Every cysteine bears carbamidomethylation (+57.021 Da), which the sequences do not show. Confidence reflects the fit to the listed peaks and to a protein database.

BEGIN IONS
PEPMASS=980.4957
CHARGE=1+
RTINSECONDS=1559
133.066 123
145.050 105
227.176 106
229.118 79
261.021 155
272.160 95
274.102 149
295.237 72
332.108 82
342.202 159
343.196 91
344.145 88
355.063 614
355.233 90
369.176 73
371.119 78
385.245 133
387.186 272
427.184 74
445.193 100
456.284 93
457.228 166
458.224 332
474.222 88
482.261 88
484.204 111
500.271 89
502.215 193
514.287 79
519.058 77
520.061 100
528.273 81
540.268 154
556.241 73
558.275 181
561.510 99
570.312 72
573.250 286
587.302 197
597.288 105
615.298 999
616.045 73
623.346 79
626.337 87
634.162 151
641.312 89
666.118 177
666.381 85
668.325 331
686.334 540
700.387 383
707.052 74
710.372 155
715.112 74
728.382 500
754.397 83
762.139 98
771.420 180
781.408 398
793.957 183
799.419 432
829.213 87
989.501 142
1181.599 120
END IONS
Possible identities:
  LLDDTGLAY	0.95
Formula: C44H69N9O16
Precursor error: +2.2 ppm
Organism: Homo sapiens
Neutral mass: 979.488 Da
Residues the ladder does not order: none
Fragment annotation: b2 = 227.176; int TGL = 272.160; int DTG = 274.102; int DDT = 332.108; b3 = 342.202; int TGLA = 343.196; int LDD = 344.145; int DTGL = 387.186; int LDDT = 445.193; b4 = 457.228; b5-H2O = 540.268; b5 = 558.275; a6 = 587.302; b6-H2O = 597.288; b6 = 615.298; a7 = 700.387; b7-H2O = 710.372; b7 = 728.382; a8 = 771.420; b8-H2O = 781.408; b8 = 799.419

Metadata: Species of origin: Homo sapiens. Recorded for this sample: strain: A375; material: melanoma cells; genotype: wild type; extract: MHC class I immunopeptides (mild acid elution); method: Orbitrap Astral, data dependent acquisition. Undigested sample; no protease applied. Fragmented using HCD.